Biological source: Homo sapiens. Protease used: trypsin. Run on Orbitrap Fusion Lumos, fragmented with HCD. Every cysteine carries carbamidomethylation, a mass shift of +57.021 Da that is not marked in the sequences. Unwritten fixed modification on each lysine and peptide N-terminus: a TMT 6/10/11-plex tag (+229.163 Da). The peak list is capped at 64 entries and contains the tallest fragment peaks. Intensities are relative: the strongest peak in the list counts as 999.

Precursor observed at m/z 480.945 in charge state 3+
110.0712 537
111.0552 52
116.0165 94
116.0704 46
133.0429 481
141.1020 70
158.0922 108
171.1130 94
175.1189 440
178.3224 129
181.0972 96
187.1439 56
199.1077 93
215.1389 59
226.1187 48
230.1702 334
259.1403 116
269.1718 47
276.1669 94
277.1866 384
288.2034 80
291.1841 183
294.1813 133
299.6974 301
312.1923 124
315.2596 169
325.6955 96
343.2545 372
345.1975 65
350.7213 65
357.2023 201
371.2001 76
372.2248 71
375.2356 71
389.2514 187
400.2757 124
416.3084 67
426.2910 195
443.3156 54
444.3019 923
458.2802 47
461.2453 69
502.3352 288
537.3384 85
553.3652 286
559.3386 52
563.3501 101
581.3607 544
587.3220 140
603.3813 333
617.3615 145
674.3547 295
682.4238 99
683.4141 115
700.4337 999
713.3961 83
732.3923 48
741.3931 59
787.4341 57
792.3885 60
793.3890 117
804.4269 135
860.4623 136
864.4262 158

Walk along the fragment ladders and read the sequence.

At charge 3+, a precursor m/z of 480.945 gives a neutral mass of 1439.813 Da.

y series (read from the C-terminus; start 19.018, water plus a proton):
y1 175.1189: +156.1011 = R
y2 276.1669: +101.0480 = T
y3 389.2514: +113.0845 = L/I
y4 502.3352: +113.0838 = L/I
y5 603.3813: +101.0461 = T
y6 700.4337: +97.0524 = P
y7 860.4623: +160.0286 = C(+57.02)
Between the last y ion and the whole peptide (MH+): 580.36 = an open gap

b series | from N-terminus | start H+ (1.007):
b1 343.2545: +342.2472 = L/I with the terminal +229.16
b2 444.3019: +101.0474 = T
b3 581.3607: +137.0588 = H
b4 741.3931: +160.0324 = C(+57.02)

The peptide matched here is ITHCPTLLTR; its mass is calculated as 1439.812 Da. The mass differences alone cannot distinguish L from I.

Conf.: 99%
Annotated peaks: {"110.07": "imm. H", "133.04": "imm. C(cam)", "158.09": "y(1)-NH3", "171.11": "int PT-CO", "175.12": "y(1)", "181.10": "int PT-H2O", "187.14": "int TL-CO", "199.11": "int PT", "215.14": "int TL", "230.17": "whole tag", "259.14": "y(2)-NH3", "276.17": "y(2)", "291.18": "b(3)²⁺", "294.18": "int PTL-H2O", "312.19": "int PTL", "315.26": "a(1)", "343.25": "b(1)", "350.72": "y(6)²⁺", "371.20": "b(4)²⁺", "372.22": "y(3)-NH3", "389.25": "y(3)", "416.31": "a(2)", "426.29": "b(2)-H2O", "444.30": "b(2)", "461.25": "b(6)-H2O²⁺", "502.34": "y(4)", "553.37": "a(3)", "563.35": "b(3)-H2O", "581.36": "b(3)", "603.38": "y(5)", "682.42": "y(6)-H2O", "683.41": "y(6)-NH3", "700.43": "y(6)", "713.40": "a(4)", "741.39": "b(4)", "860.46": "y(7)"}